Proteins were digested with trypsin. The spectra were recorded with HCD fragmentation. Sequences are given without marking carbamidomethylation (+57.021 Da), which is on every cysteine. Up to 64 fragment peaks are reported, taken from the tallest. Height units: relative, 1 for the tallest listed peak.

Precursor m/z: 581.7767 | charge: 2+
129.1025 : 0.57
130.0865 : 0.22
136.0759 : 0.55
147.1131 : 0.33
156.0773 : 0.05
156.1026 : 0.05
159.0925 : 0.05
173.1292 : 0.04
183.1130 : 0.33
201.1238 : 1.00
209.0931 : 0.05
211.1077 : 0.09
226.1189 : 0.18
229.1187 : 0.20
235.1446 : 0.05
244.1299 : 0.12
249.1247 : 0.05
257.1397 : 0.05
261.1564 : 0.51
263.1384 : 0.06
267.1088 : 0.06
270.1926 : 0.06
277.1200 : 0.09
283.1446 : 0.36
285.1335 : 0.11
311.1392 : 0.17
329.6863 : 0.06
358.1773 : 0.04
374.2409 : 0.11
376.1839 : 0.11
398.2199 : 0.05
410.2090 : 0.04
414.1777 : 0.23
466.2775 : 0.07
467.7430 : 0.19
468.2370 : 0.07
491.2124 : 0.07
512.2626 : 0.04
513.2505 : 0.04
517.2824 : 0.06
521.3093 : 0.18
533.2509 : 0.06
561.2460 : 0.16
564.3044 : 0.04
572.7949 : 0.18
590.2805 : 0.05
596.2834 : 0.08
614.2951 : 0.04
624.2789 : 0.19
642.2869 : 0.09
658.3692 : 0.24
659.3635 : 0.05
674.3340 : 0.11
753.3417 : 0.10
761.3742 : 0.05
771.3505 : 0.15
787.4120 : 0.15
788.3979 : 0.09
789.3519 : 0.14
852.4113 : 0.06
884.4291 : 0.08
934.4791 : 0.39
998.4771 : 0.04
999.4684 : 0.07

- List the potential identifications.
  {"YFVYVDN(deam)NK": "very strong, 98%"}

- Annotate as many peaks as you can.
  129.10 (y1-H2O+), 130.09 (y1-NH3+), 136.08 (imm. Y), 147.11 (y1+), 244.13 (y2-NH3+), 261.16 (y2+), 283.14 (a2+), 311.14 (b2+), 376.18 (y3+), 410.21 (b3+), 491.21 (y4+), 590.28 (y5+), 753.34 (y6+), 852.41 (y7+)

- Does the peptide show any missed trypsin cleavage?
  No.

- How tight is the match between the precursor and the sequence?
  The computed m/z is 581.7744; the error is therefore +4.0 ppm.

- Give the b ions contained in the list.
  b2 and b3.

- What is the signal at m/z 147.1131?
  Identity of m/z 147.1131: y1+ - the last residue (K), charge 1+.